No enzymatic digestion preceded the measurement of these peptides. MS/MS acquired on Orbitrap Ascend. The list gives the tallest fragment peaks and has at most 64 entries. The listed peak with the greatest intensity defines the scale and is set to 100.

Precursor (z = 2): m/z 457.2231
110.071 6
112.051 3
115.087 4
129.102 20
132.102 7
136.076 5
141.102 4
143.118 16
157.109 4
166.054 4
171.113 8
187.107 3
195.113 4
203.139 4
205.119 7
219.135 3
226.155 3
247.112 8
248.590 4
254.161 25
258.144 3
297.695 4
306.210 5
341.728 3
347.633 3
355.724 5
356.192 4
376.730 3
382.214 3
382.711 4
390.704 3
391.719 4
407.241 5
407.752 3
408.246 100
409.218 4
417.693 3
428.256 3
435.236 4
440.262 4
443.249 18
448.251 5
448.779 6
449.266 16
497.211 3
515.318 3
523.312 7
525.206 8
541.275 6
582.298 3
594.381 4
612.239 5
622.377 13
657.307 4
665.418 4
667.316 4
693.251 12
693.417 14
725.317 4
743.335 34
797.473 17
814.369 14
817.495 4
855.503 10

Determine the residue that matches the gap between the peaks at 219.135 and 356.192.
The separation is 137.057, consistent with histidine (H) at residue mass 137.059.

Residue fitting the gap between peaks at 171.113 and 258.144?
The two peaks differ by 87.031; this matches serine (S), residue mass 87.032.

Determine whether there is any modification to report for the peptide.
No modifications to list.

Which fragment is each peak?
132.102	y1 +L
219.135	y2 +S
356.192	y3 +H
541.275	y5 +AN
743.335	y7 +SD
814.369	y8 +A
171.113	b2 +VA
258.144	b3 +S
725.317	y7-H2O
143.118	a2
110.071	immonium H

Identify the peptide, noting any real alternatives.
VASDANHSL, almost certain, 99%